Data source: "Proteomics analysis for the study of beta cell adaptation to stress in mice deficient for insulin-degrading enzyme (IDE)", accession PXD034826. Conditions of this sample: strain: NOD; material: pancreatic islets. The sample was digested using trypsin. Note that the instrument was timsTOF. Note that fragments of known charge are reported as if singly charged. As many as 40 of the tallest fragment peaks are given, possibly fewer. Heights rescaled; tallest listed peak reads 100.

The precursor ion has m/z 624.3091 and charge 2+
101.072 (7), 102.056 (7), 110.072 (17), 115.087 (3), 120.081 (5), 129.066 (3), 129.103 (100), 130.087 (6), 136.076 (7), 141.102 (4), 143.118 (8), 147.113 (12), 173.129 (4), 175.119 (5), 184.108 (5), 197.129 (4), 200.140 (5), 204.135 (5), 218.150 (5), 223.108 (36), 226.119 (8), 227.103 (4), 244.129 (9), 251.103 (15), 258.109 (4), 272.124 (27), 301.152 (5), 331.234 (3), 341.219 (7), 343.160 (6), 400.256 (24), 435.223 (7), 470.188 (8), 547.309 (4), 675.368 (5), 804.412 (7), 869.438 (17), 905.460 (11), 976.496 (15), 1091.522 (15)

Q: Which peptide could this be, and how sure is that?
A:
1. [Carbamidomethyl]-VDATEQTDLAK - 85%
2. something unlisted - 15%

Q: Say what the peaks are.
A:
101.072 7 imm(Q)
102.056 7 imm(E)
110.072 17 ?
115.087 3 ?
120.081 5 ?
129.066 3 ?
129.103 100 a1
130.087 6 y1-NH3
136.076 7 ?
141.102 4 ?
143.118 8 ?
147.113 12 y1
173.129 4 ?
175.119 5 ?
184.108 5 ?
197.129 4 ?
200.140 5 y2-H2O
204.135 5 ?
218.150 5 y2
223.108 36 ?
226.119 8 ?
227.103 4 ?
244.129 9 a2
251.103 15 ?
258.109 4 int EQ
272.124 27 b2
301.152 5 ?
331.234 3 y3
341.219 7 ?
343.160 6 b3
400.256 24 ?
435.223 7 ?
470.188 8 ?
547.309 4 y5
675.368 5 y6
804.412 7 y7
869.438 17 ?
905.460 11 y8
976.496 15 y9
1091.522 15 y10